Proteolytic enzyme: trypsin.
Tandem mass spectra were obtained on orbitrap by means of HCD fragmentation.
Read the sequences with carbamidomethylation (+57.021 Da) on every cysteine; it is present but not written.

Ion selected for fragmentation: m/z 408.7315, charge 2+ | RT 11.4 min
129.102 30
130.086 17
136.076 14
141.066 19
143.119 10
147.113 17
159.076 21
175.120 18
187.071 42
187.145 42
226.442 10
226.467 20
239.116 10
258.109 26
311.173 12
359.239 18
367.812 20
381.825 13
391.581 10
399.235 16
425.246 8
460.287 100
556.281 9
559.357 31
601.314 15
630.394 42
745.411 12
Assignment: ADAVTAIR
How sure: 0.99
Modifications: none
Elemental formula: C34H61N11O12
Intensity explained: 50%
Cleavages seen: 5 of 7
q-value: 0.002
Peak labels: 460.29 y4, 187.07 b2, 630.39 y6, 559.36 y5, 258.11 b3, 159.08 a2, 175.12 y1, 359.24 y3